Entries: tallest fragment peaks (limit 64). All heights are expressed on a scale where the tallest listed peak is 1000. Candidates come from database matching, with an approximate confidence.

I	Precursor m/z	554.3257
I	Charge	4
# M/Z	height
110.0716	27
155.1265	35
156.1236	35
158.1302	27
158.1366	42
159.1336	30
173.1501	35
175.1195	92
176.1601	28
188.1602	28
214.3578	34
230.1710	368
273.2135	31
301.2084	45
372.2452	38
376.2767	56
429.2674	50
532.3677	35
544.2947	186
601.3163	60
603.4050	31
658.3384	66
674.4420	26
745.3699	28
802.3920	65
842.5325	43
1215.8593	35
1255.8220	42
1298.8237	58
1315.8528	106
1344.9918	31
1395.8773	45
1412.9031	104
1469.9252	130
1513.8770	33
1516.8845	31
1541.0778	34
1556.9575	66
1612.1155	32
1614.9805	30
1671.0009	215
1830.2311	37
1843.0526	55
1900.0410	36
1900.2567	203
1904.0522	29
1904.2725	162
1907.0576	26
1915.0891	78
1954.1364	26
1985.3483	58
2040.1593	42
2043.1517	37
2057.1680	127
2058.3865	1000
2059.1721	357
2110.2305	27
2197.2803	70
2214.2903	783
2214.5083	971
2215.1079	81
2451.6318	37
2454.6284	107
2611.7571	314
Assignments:
- y1 +R, 175.1195
- y7, 1315.8528
- y8 +P, 1412.9031
- y9 +G, 1469.9252
- y10 +S, 1556.9575
- y12 +GG, 1671.0009
- y14 +GD, 1843.0526
- b1 +(tmt)-A, 301.2084
- b2 +A, 372.2452
- b3 +G, 429.2674
- b4 +D, 544.2947
- b5 +G, 601.3163
- b6 +G, 658.3384
- b7 +S, 745.3699
- b8 +G, 802.3920
- b15, 2040.1593
- y7-NH3, 1298.8237
- y8-NH3, 1395.8773
- a1, 273.2135
- p, 2214.2903
- cleaved tag, 230.1710
Best match: (tmt)-AAGDGGSGPPEK(tmt)K(tmt)LSR
Confidence: 99%
Monoisotopic mass: 2213.2737 Da; Precursor mass error: +0.0 ppm; Matched intensity: 37%; Bonds covered: 10 of 15; Species: Homo sapiens; Precursor neutral mass: 2213.274 Da; Order not fixed by the main ion series: P10-S15

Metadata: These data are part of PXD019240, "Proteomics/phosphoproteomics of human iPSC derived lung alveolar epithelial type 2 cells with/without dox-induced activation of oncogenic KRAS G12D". This sample is of Homo sapiens origin. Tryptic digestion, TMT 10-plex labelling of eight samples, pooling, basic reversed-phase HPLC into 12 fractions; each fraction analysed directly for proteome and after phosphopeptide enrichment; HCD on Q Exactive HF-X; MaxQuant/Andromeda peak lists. Experimental condition: strain: iPSC line with NKX2-1 GFP and SFTPC tdTomato reporters; material: iPSC-derived alveolar epithelial type 2 cells; genotype: doxycycline-inducible KRAS G12D in AAVS1; extract: whole proteome; tmt mix: doxycycline vs vehicle. The protein sample was treated with trypsin for digestion. Note that the instrument was Q Exactive HF-X. The peak lists were processed by MaxQuant, which moves fragments of known charge to their 1+ m/z.